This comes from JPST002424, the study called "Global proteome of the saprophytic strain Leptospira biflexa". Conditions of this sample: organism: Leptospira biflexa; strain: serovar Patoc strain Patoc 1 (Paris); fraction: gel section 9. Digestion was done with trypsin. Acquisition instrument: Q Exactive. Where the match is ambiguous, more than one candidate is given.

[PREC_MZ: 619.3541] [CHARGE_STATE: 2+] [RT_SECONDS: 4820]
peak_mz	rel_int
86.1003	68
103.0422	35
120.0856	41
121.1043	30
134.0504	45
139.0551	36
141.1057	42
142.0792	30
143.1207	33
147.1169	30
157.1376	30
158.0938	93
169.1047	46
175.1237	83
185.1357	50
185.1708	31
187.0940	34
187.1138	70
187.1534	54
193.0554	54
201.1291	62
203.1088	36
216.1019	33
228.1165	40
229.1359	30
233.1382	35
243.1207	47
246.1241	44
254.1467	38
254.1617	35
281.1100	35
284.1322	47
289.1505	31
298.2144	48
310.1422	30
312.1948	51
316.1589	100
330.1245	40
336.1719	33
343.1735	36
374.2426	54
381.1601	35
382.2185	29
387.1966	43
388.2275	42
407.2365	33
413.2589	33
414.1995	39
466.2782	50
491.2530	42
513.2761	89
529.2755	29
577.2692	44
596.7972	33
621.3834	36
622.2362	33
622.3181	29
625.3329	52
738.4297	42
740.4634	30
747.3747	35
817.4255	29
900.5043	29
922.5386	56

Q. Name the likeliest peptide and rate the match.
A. ISDALLTYVSR
Match probability: 99%
Other possibilities: nothing close

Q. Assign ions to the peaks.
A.
b3: 316.1589
y1-17: 158.0938
y1: 175.1237
immonium L/I: 86.1003
b2: 201.1291
y8: 922.5386
y5: 625.3329
b4: 387.1966
y6: 738.4297

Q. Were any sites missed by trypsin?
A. The peptide contains none.

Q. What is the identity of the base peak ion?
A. That's b3 at m/z 316.1589, in other words the first 3 residues (ISD), charge 1+.